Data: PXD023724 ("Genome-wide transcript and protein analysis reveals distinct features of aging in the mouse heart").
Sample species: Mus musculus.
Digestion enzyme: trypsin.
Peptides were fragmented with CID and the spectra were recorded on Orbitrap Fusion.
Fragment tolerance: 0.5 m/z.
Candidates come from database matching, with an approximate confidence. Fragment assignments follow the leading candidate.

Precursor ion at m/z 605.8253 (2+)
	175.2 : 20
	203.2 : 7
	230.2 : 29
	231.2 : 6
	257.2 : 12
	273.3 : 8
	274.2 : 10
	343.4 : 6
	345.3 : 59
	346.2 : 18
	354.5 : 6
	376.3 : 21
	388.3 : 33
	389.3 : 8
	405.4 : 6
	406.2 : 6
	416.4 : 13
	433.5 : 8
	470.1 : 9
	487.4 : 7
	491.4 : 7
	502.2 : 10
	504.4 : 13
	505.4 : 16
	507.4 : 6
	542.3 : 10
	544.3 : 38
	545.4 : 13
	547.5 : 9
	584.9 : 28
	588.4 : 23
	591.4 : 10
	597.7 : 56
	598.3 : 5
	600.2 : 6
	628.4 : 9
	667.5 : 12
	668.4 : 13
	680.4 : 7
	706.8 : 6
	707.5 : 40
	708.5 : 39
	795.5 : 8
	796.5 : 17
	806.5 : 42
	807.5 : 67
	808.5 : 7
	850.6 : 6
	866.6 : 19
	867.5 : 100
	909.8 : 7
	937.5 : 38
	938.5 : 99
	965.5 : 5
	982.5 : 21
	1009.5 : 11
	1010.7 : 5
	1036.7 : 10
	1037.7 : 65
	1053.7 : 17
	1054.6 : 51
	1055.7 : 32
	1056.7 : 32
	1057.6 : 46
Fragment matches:
m/z 175.2: y1
m/z 257.2: y2-NH3
m/z 274.2: y2
m/z 345.3: b1
m/z 388.3: a2
m/z 405.4: y3
m/z 416.4: b2
m/z 487.4: y4-NH3
m/z 504.4: y4
m/z 544.3: b3
m/z 545.4: b3 isotope
m/z 667.5: y5
m/z 707.5: b4
m/z 795.5: y6
m/z 806.5: b5
m/z 866.6: y7
m/z 937.5: b6
m/z 1036.7: b7
Best candidate: [TMT6plex]-DAQYVMVR
Confidence: near certain, 99%
Mods: a TMT 6/10/11-plex tag on the N-terminus
Calculated monoisotopic mass: 1209.6379 Da
Error: -1.5 ppm
Matched intensity: 29%
Cleavages seen: 7 of 7
Neutral mass: 1209.636 Da
Order not shown by the fragments: none